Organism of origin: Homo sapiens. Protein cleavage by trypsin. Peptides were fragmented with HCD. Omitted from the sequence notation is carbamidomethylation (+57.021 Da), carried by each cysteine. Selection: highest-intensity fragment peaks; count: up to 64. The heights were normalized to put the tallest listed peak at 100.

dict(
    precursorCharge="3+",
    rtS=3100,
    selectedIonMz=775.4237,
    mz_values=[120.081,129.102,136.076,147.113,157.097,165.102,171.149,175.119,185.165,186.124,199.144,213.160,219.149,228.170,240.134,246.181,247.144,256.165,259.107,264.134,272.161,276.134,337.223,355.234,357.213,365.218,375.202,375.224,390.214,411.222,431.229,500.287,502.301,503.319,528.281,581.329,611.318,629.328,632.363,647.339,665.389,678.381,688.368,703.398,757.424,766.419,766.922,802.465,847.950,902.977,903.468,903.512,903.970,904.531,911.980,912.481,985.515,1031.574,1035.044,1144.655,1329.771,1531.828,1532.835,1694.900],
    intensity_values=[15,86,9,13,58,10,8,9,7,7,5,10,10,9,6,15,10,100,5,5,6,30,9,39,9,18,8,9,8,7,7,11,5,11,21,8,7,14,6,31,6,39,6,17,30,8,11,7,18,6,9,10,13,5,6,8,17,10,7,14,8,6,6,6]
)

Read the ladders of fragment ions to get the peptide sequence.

From precursor m/z 775.4237 and charge 3+, the neutral mass comes to 2323.249 Da.

In the y series, reading runs from the C-terminus and begins at water plus a proton (19.018):
y1 147.113: +128.095 = K
y2 246.181: +99.068 = V
y3 375.224: +129.043 = E
y4 503.319: +128.095 = K
y5 632.363: +129.044 = E
y6 703.398: +71.035 = A
y7 802.465: +99.067 = V
y8 903.512: +101.047 = T
y9 1031.574: +128.062 = Q
y10 1144.655: +113.081 = L/I
y12 1329.771: +185.116 = tentatively G + K, order unknown
y14 1531.828: +202.057 = tentatively D + S, order unknown
y15 1694.900: +163.072 = Y
From the final y ion to the full peptide (MH+): 629.36 = a gap, left open

b ladder (N-terminus first), start = proton (1.007):
b ion 157.097: +156.090 = tentatively R, or G + V, order unknown
b ion 256.165: +99.068 = V
b ion 355.234: +99.069 = V
b ion 502.301: +147.067 = F

From b 502.301, y 1694.900 and the neutral mass: 128.06 = Q

Result: (156.090 Da)VVFQY(202.057 Da)(185.116 Da)LQTVAEKEVK, incomplete where a mass is shown. L = Leu or Ile.

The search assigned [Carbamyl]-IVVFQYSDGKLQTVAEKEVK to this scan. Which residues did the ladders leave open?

- [Carbamyl]-I: calculated 156.090, observed 156.090
- SD: calculated 202.059, observed 202.057
- GK: calculated 185.116, observed 185.116
Whole peptide: calculated 2323.242 Da, measured 2323.249.

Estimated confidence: firm, 99%
Peak assignments: 147.113 [y1], 246.181 [y2], 375.224 [y3], 503.319 [y4], 632.363 [y5], 703.398 [y6], 802.465 [y7], 903.512 [y8], 1031.574 [y9], 1144.655 [y10], 1329.771 [y12], 665.389 [y12^2], 1531.828 [y14], 766.419 [y14^2], 1694.900 [y15], 847.950 [y15^2], 911.980 [y16^2], 985.515 [y17^2], 1035.044 [y18^2], 157.097 [b1], 256.165 [b2], 355.234 [b3], 502.301 [b4], 647.339 [b11^2], 357.213 [y3-H2O], 903.468 [y16-NH3^2], 337.223 [b3-H2O], 129.102 [a1], 228.170 [a2], 171.149 [VV-CO internal], 186.124 [GK internal], 199.144 [VV internal], 219.149 [VF-CO internal], 247.144 [VF internal], 272.161 [TVA internal], 276.134 [FQ internal], 375.202 [VFQ internal], 120.081 [Imm-F], 136.076 [Imm-Y], 766.922 [y14^2+i], 903.970 [y16-NH3^2+i], 912.481 [y16^2+i], 1532.835 [y14+i]